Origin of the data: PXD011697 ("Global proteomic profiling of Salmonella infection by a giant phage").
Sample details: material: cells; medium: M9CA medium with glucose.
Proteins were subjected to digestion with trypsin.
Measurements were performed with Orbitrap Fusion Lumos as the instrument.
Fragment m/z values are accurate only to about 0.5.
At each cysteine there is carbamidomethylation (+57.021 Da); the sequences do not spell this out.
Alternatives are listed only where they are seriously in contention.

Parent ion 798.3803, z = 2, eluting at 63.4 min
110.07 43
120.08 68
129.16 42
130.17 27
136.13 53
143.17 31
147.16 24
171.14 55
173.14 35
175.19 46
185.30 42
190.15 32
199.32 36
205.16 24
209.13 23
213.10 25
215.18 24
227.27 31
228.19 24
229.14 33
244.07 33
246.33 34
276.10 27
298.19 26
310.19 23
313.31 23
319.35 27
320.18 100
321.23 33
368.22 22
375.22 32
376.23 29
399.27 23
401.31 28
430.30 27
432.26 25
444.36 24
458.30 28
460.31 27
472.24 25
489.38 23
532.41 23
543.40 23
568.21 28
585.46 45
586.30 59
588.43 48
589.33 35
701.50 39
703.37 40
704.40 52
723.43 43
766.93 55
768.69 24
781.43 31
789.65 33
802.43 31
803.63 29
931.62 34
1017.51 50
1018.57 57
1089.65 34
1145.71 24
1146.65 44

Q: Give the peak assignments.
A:
320.18 b3
1017.51 y9
588.43 y5
175.19 y1
703.37 y6
246.33 y2
789.65 p-H2O++
802.43 y7
460.31 y4
205.16 b2
1145.71 y11

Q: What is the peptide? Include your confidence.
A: FGDMGASQVDQTLAR (high, 99%)

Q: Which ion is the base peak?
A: m/z 320.18 is labelled b3, which refers to the first 3 residues (FGD), charge 1+.

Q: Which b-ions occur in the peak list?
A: b2 and b3.

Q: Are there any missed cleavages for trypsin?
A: No site was missed.

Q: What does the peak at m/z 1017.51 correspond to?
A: The peak at m/z 1017.51 is the ion y9, which here means the last 9 residues (SQVDQTLAR), charge 1+.